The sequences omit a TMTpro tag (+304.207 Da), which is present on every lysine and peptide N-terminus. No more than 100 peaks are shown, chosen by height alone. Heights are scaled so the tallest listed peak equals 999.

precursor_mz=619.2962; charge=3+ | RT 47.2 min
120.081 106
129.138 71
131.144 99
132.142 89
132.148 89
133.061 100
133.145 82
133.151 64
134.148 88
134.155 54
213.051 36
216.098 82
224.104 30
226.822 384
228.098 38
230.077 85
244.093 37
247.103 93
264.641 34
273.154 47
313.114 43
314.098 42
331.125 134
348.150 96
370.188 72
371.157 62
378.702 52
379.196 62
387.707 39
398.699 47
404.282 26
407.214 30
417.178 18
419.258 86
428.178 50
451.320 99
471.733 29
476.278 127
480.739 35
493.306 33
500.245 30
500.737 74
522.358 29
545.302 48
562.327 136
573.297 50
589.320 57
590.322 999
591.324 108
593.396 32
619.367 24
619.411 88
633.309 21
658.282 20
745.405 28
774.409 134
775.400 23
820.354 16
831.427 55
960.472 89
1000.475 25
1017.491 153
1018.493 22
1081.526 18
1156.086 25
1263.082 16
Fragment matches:
* 120.081 = imm(F)
* 129.138 = reporter
* 131.144 = reporter
* 132.142 = reporter
* 132.148 = reporter
* 133.145 = reporter
* 133.151 = reporter
* 134.148 = reporter
* 134.155 = reporter
* 216.098 = int TN
* 230.077 = y2-NH3
* 244.093 = int GEG
* 247.103 = y2
* 331.125 = y3-NH3
* 348.150 = y3
* 371.157 = int PSGE
* 419.258 = b1
* 428.178 = int PSGEG
* 476.278 = b2
* 562.327 = a3
* 573.297 = b3-NH3
* 590.322 = b3
* 591.324 = b3 13C
* 774.409 = b5
* 831.427 = b6
* 960.472 = b7
* 1000.475 = b8-NH3
* 1017.491 = b8
* 1018.493 = b8 13C
Possible sequences:
1) NGNPSGEGFTSGVTNN	99%
Modified residues: only the fixed ones
Monoisotopic mass: 1854.8669 Da
Backbone bonds with an ion: 9 of 15
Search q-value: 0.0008
Residues whose order the peaks leave open: P4-S5, F9-V13

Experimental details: Proteolysis was carried out with trypsin. Data were collected on Orbitrap Fusion Lumos.